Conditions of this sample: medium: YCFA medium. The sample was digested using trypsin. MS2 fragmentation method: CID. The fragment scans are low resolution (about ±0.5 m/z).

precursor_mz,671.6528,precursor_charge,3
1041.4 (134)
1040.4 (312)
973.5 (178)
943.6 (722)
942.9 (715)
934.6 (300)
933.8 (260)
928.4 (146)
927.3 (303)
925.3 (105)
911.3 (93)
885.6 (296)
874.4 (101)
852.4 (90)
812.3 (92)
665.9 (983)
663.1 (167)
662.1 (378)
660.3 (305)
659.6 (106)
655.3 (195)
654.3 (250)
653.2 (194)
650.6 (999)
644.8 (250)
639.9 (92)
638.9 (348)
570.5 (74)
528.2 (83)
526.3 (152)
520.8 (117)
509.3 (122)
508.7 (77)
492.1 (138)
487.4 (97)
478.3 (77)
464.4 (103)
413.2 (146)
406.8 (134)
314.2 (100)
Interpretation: KDGGTLTSNVIDM[Oxidation]HSMYK
ID confidence: more likely than not, 65%
Runners-up: KDGGTLTSNVIDMHSM[Oxidation]YK (less likely, 30%)
Source protein: Putative endopeptidase (SAMN02745229_03745, A0A1M6EM26) | Location: 449-466
Assigned peaks (best match):
406.8,y6++
464.4,y7++
478.3,b10-H2O++
487.4,b10++
520.8,y8++
528.2,y4
570.5,y9++
812.3,y6
852.4,b16++
874.4,b9
885.6,y16++
927.3,y7
928.4,y7 isotope
933.8,b17++ or y17-H2O++
942.9,y17++
973.5,b10
1040.4,y8
1041.4,y8 isotope